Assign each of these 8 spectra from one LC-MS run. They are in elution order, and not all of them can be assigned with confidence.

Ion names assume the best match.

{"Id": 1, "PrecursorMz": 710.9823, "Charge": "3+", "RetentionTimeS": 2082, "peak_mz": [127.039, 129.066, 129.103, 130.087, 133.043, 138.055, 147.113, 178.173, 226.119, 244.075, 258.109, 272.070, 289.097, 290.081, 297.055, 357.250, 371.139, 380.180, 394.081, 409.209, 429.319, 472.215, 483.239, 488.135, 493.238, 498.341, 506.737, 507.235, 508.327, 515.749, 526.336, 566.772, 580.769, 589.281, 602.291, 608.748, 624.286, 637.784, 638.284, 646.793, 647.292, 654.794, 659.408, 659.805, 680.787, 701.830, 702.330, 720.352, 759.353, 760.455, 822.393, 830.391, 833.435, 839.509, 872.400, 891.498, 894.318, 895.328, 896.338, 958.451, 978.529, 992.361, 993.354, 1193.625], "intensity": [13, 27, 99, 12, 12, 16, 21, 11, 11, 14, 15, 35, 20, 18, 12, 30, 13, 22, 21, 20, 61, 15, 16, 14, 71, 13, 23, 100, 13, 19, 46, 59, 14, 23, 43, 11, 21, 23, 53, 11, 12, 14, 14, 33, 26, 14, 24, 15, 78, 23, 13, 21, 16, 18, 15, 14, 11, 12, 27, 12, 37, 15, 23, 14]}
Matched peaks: y(1)-H2O 129.10 | y(1)-NH3 130.09 | C(cam) immonium 133.04 | y(1) 147.11 | b(2)-H2O 272.07 | b(2) 290.08 | y(3) 357.25 | b(3)-H2O 371.14 | y(6) 659.41 | y(7) 760.46 | y(8) 891.50 | y(9) 978.53 | y(11) 1193.63
Suggested sequence: EC[Carbamidomethyl]VC[Carbamidomethyl]QTC[Carbamidomethyl]SQSMTSSKPIK [probable, 90%]
Elemental formula: C83H143N25O32S4
Precursor error: +1.7 ppm
Protein: Actin-binding LIM protein 3 (Ablim3, Q69ZX8)
Location: 127-144
Precursor neutral mass: 2129.925 Da

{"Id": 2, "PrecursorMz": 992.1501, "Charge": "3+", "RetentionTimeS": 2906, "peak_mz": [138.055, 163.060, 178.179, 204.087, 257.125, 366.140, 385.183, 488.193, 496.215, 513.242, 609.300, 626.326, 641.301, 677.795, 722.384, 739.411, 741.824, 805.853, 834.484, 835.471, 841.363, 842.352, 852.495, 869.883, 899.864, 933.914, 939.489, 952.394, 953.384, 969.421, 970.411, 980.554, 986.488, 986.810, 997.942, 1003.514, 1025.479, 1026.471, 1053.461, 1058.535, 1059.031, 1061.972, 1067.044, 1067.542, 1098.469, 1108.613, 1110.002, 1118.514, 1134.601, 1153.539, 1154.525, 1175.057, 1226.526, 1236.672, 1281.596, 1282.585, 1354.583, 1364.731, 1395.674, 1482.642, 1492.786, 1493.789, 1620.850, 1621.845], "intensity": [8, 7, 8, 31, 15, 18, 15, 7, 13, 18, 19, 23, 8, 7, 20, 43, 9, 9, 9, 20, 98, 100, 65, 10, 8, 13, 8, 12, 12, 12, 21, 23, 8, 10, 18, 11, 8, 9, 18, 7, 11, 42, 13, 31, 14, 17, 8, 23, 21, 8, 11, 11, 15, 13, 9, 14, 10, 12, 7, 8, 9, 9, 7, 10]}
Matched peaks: b(2) 257.13 | b(3) 385.18 | y(4) 488.19 | b(4)-NH3 496.22 | b(4) 513.24 | b(5)-NH3 609.30 | b(5) 626.33 | b(6)-NH3 722.38 | b(6) 739.41 | b(7)-H2O 834.48 | b(7)-NH3 835.47 | y(7) 841.36 | b(7) 852.50 | y(8)-NH3 952.39 | y(8) 969.42 | b(8) 980.55 | b(9) 1108.61 | b(10) 1236.67 | b(11) 1364.73 | b(12) 1492.79 | b(12) isotope 1493.79 | b(13) 1620.85 | b(13) isotope 1621.85
Suggested sequence: QQQQLLIQQQQQQQQQQPQQNHMS picked at isotope +1 [probable, 90%]
Elemental formula: C121H197N43O43S
Precursor neutral mass: 2973.428 Da (M+1 peak)

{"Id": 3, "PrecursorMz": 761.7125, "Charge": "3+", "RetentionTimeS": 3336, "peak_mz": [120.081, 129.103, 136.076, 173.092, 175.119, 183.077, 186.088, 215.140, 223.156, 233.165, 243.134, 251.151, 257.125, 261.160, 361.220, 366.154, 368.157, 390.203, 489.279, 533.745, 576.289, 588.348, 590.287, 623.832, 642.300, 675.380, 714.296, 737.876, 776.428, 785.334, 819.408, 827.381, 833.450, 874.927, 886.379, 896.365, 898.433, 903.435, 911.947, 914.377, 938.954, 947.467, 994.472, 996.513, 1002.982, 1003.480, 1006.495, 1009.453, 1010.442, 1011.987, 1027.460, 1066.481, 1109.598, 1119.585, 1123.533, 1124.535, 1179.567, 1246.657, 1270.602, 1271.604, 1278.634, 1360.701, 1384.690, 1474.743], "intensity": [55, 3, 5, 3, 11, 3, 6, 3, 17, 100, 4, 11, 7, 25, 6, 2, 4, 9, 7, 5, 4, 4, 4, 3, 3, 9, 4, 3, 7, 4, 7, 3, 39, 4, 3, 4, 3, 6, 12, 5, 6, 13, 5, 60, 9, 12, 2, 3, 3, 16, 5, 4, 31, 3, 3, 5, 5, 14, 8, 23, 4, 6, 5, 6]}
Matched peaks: F immonium 120.08 | Y immonium 136.08 | y(1) 175.12 | internal-GQ 186.09 | internal-IE-CO 215.14 | internal-HL-CO 223.16 | a(2) 233.17 | internal-IE 243.13 | internal-HL 251.15 | internal-AGQ 257.13 | b(2) 261.16 | y(3) 361.22 | internal-NNH 366.15 | b(3) 390.20 | y(4) 489.28 | y(5) 588.35 | y(11)++ 623.83 | y(6) 675.38 | y(13)++ 737.88 | y(7) 776.43 | y(14)++ 819.41 | y(8) 833.45 | y(15)-NH3++ 874.93 | y(16)-NH3++ 903.44 | y(16)++ 911.95 | y(17)-NH3++ 938.95 | y(17)++ 947.47 | y(9) 996.51 | y(18)-H2O++ 1002.98 | y(18)-NH3++ 1003.48 | y(18)++ 1011.99 | y(10) 1109.60 | y(11) 1246.66 | y(12) 1360.70 | y(13) 1474.74
Suggested sequence: FIEAGQYNNHLYGTSVQSVR [secure, 99%]
Elemental formula: C101H151N29O32
Precursor error: +3.4 ppm
Precursor neutral mass: 2282.116 Da

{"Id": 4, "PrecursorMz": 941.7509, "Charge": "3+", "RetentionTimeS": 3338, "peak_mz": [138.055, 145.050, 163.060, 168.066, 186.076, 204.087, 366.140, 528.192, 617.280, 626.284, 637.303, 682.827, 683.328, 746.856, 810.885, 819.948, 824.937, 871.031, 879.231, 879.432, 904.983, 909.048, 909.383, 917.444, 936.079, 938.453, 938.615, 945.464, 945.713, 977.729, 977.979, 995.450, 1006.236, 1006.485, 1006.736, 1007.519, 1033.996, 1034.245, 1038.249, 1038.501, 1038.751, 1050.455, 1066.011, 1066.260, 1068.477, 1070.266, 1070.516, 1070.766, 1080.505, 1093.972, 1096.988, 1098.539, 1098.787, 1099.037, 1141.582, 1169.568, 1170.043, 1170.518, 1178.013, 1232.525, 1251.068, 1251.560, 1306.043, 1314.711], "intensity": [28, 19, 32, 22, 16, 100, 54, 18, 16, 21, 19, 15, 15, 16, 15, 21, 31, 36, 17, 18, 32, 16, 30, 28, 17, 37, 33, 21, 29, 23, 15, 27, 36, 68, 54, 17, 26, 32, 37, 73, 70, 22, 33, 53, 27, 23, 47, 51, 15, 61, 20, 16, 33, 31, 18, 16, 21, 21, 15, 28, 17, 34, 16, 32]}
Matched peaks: b(5) 637.30 | y(22)+++ 871.03 | parent-NH3+++ 936.08 | y(18)++ 1050.46 | y(19)++ 1093.97 | y(21)++ 1232.53 | y(22)++ 1306.04
Suggested sequence: LVM[Oxidation]NYSSSSQEMGDHQYTIIC[Carbamidomethyl]SEK [uncertain, 60%]; alternatively something else [uncertain, 40%]
Precursor neutral mass: 2822.231 Da

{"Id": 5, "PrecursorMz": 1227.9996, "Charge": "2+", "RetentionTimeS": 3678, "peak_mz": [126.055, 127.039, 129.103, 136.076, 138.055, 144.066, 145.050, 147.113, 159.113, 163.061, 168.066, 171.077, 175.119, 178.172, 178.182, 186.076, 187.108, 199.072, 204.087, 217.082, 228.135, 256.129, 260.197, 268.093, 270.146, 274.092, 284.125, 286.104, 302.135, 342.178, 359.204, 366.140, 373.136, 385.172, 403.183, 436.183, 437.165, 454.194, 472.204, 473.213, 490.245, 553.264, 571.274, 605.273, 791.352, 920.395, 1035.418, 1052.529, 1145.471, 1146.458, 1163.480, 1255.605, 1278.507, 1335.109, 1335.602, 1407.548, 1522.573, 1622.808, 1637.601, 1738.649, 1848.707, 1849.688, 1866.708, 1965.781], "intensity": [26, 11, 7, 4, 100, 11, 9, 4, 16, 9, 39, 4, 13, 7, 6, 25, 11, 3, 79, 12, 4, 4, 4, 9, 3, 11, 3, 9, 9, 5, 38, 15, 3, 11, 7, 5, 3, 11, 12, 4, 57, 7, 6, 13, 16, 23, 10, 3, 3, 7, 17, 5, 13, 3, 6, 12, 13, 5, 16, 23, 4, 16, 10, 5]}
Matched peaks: a(2) 159.11 | y(1) 175.12 | b(2) 187.11 | internal-DT-H2O 199.07 | internal-DT 217.08 | internal-VQ 228.14 | b(3)-H2O 284.13 | b(3) 302.14 | y(3)-NH3 342.18 | y(3) 359.20 | internal-EDQ 373.14 | b(4)-H2O 385.17 | b(4) 403.18 | b(5)-H2O 472.20 | y(4)-NH3 473.21 | y(4) 490.25 | b(6)-H2O 571.27 | y(5) 605.27 | y(6) 791.35 | y(7) 920.40 | y(8) 1035.42 | y(9)-H2O 1145.47 | y(9)-NH3 1146.46 | y(9) 1163.48 | y(10) 1278.51 | y(11) 1407.55 | y(12) 1522.57 | y(13) 1637.60 | y(14) 1738.65 | y(15)-H2O 1848.71 | y(15)-NH3 1849.69 | y(15) 1866.71
Suggested sequence: SVDTSVQTDDEDQDEWDMPSR [secure, 99%]
Elemental formula: C98H147N27O45S
Precursor error: +3.3 ppm
Protein: Protein piccolo (Pclo, Q9QYX7)
Location: 3396-3416
Precursor neutral mass: 2453.985 Da

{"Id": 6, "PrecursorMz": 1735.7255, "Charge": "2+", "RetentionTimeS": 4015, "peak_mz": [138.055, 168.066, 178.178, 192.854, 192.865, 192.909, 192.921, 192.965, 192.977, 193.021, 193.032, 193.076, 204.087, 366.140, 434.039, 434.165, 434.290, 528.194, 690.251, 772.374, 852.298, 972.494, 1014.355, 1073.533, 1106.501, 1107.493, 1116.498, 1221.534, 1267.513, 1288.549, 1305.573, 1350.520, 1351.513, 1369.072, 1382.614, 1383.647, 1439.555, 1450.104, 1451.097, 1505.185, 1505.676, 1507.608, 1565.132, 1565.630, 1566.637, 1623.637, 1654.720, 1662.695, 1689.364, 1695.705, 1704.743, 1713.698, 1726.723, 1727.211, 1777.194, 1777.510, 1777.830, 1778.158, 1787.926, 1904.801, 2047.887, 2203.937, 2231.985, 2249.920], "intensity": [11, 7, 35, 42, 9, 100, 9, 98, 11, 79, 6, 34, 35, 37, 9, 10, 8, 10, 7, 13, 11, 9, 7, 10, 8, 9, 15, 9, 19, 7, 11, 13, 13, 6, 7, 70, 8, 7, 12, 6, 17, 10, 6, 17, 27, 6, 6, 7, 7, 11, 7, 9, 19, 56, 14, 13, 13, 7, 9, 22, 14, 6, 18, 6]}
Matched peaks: b(10) 1106.50 | y(9) 1107.49 | b(11) 1221.53 | y(10) 1267.51 | b(12)-NH3 1305.57 | y(24)++ 1350.52 | y(12) 1439.56 | y(27)++ 1507.61 | y(28)++ 1565.13 | y(28)++ isotope 1565.63 | b(14) 1566.64 | b(15) 1623.64 | b(30)++ 1662.70 | parent-H2O++ 1726.72 | parent-NH3++ 1727.21 | y(17) 1904.80 | b(21) 2203.94 | y(20) 2249.92
Suggested sequence: LLDDISNGYDDTEDGGHTLGDC[Carbamidomethyl]SYSYETTEK [probable, 90%]
Elemental formula: C144H212N36O62S
Precursor error: +2.9 ppm
Protein: Microtubule-associated protein 1B (Map1b, P14873)
Location: 1979-2009
Precursor neutral mass: 3469.436 Da

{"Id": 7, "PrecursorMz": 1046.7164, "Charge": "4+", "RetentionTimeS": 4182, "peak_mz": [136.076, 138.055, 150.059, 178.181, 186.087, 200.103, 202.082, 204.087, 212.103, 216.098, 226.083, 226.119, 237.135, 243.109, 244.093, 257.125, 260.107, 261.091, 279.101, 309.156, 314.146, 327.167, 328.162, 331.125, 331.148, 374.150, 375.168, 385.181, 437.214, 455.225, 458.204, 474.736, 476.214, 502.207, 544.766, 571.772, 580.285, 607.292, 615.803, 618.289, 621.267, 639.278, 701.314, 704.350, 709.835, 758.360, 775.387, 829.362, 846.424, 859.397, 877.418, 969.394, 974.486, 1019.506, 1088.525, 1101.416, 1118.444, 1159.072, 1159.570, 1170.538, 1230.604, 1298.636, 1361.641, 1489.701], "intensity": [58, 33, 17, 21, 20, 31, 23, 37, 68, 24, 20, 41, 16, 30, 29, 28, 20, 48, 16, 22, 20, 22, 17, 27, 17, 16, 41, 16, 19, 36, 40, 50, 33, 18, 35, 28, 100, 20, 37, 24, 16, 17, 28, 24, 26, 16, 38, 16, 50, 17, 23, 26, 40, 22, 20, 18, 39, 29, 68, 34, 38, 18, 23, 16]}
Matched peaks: Y immonium 136.08 | y(1) 150.06 | internal-NA 186.09 | internal-QA 200.10 | internal-SN 202.08 | b(2) 212.10 | internal-NE-CO 216.10 | internal-NE-H2O 226.08 | internal-QP 226.12 | internal-HV 237.14 | internal-QN 243.11 | internal-NE 244.09 | internal-QQ 257.13 | internal-AMG 260.11 | y(2)-H2O 261.09 | y(2) 279.10 | internal-PQT-H2O 309.16 | internal-AQN 314.15 | internal-PQT 327.17 | internal-QQA 328.16 | internal-SNE 331.13 | b(3)-H2O 331.15 | internal-MNQ 374.15 | internal-PNY 375.17 | internal-AAQN 385.18 | internal-QPQT 455.23 | internal-TPNY 476.21 | b(10)++ 544.77 | b(11)-NH3++ 571.77 | b(11)++ 580.29 | b(12)-NH3++ 607.29 | b(12)++ 615.80 | internal-PQTQY 618.29 | internal-PNYTY 639.28 | b(6) 704.35 | b(14)++ 709.84 | b(7)-NH3 758.36 | b(7) 775.39 | b(8) 846.42 | b(9) 974.49 | b(10) 1088.53 | y(9)-NH3 1101.42 | y(9) 1118.44 | b(11) 1159.57 | b(12) 1230.60 | b(13) 1361.64 | b(15) 1489.70
Suggested sequence: NPHVQQAAQNAAMGAAQGAMNQPQTQYSATPNYTYSNEM [probable, 90%]
Elemental formula: C174H263N53O62S3
Precursor error: +3.5 ppm
Precursor neutral mass: 4182.836 Da

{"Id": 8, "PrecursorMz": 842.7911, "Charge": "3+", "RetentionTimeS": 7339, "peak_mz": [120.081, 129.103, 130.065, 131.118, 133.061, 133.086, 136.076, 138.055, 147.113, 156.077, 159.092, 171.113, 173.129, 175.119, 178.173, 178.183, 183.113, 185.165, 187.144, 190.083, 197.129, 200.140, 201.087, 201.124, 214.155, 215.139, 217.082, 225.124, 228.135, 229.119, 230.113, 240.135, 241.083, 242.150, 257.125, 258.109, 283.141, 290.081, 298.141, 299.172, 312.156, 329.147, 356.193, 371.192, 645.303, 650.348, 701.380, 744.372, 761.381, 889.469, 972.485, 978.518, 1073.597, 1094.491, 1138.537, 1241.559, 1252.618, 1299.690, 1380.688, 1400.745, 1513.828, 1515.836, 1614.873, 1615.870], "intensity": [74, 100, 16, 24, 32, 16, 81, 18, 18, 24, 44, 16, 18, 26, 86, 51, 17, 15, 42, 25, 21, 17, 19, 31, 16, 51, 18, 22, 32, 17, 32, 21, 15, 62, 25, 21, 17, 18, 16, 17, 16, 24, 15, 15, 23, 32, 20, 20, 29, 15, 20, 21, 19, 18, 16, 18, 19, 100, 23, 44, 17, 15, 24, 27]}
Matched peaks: y(1)-H2O 129.10 | y(1) 147.11 | a(2) 201.12 | b(2) 229.12 | y(11)++ 650.35 | y(11) 1299.69 | y(12) 1400.75 | y(13) 1513.83
Suggested sequence: LDQASLSAQVITELRTLEAENPK [uncertain, 60%]; alternatively something else [uncertain, 40%]
Precursor neutral mass: 2525.351 Da

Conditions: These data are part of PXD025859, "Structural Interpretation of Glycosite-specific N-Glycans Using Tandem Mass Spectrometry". The study develops StrucGP, an algorithm for interpreting site-specific N-glycan structures on intact glycopeptides from tandem mass spectra. Intact glycopeptides from mouse brain, Drosophila cells and a mixture of four standard glycoproteins were analysed, using different combinations of desalting and enrichment columns and exoglycosidase digestions (sialidase, fucosidase, hexosaminidase, galactosidase) to validate the structure assignments. The sample: organism: Mus musculus; material: brain; treatment: hexosaminidase. The digesting enzyme was trypsin. Fragmentation was carried out by HCD, with Orbitrap Fusion Lumos as the instrument.